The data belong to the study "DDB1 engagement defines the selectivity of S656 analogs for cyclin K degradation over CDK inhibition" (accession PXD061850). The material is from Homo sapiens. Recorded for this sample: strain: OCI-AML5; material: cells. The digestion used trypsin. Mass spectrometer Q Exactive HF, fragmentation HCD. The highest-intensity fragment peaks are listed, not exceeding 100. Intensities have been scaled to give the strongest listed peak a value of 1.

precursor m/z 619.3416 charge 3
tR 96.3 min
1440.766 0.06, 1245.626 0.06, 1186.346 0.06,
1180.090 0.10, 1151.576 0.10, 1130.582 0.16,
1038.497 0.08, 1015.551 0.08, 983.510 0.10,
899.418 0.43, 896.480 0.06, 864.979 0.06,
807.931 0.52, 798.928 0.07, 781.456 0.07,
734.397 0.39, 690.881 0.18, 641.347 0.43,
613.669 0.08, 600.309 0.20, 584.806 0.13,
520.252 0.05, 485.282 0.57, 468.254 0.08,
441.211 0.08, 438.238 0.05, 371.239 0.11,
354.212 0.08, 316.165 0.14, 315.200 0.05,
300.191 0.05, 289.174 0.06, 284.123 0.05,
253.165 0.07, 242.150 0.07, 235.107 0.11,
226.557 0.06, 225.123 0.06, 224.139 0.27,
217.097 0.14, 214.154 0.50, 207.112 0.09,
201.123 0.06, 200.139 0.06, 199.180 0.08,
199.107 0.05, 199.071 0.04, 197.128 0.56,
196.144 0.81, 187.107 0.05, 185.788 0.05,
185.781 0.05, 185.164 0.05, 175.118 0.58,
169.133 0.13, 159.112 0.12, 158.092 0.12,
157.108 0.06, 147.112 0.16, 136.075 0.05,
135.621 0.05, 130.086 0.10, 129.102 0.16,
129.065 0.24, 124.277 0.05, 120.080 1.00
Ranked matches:
1. QIFSVILRPSDDNPVR [99%]
Chemical formula: C82H134N24O25 | Mass error: +4.2 ppm | Share of listed intensity explained: 68% | Backbone bonds with an ion: 10 of 15 | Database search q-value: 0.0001 | From protein: DNA-directed RNA polymerase III subunit RPC1 (POLR3A, O14802) | Residues: 599-614 | Protein's organism: Homo sapiens | Observed mass: 1855.003 Da | Stretches of unproven order: Q1-I2, L7-R8, P9-D11, P14-V15
Peak identities: 120.080 imm. F, 175.118 y1, 485.282 y4, 197.128 int(PV), 807.931 y14(2+), 214.154 a2, 899.418 y8, 641.347 y11(2+), 734.397 y13(2+), 224.139 b2-H2O, 600.309 y5, 690.881 y12(2+), 217.097 int(FS-H2O), 169.133 int(PV-CO), 584.806 y10(2+), 158.092 y1-NH3, 159.112 int(SV-CO), 371.239 y3, 235.107 int(FS), 1151.576 y10-NH3, 207.112 int(FS-CO), 354.212 y3-NH3, 1038.497 y9-NH3, 441.211 y8-H2O(2+), 468.254 y4-NH3, 242.150 b2, 798.928 y14-H2O(2+), 157.108 y1-H2O, 225.123 b2-NH3, 300.191 int(SVI), 187.107 int(SV)